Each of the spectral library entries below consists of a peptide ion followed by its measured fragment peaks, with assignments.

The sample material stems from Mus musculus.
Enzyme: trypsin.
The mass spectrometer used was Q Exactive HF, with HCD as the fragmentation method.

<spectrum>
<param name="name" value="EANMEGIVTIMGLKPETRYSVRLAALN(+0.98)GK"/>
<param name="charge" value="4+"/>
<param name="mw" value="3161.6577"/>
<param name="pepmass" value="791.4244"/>
<mz_array>1210.19 1209.70 1160.15 1109.63 1089.03 1058.58 1054.57 1053.08 999.51 999.19 988.86 988.04 987.56 950.52 950.20 917.81 906.52 903.00 902.52 901.50 900.84 900.50 885.47 863.50 845.16 844.81 844.46 838.46 806.79 782.91 779.37 774.10 773.77 740.08 725.42 702.39 688.86 688.61 614.22 572.31 428.16 352.16 315.13 297.12 246.09 218.10 217.13 204.13 201.12 201.09 195.09 183.08 173.09 171.11 155.08 147.11 143.12 136.08 130.09 129.10 120.08 110.07 104.05 102.06</mz_array>
<intensity_array>44 24 55 29 22 13 13 60 23 19 14 45 56 41 17 50 56 14 14 15 31 17 15 100 15 17 14 27 85 18 21 71 44 16 30 20 47 62 13 17 21 43 45 91 13 13 20 32 14 22 18 25 36 16 18 26 23 25 13 29 22 40 15 17</intensity_array>
<annotation>"" "y22(2+)" "y21(2+)" "y20(2+)" "" "" "" "y19(2+)" "" "" "" "" "y18(2+)" "y17-17(2+)" "y26(3+)" "" "y25(3+)" "" "y16(2+)" "" "" "" "" "y24(3+)" "" "" "" "y15(2+)" "y22(3+)" "" "" "y21(3+) M+1" "y21(3+)" "y20(3+)" "y13(2+)" "y19(3+)" "" "" "b6-18" "" "b4-18" "" "b3" "b3-18" "internal NM" "internal NM-28" "" "y2" "internal VT" "b2" "" "b2-18" "a2" "internal GI" "" "y1" "internal GI-28" "imm(Y)" "y1-17" "y1-18" "" "" "imm(M)" "a1"</annotation>
</spectrum>
Estimated confidence: 0.90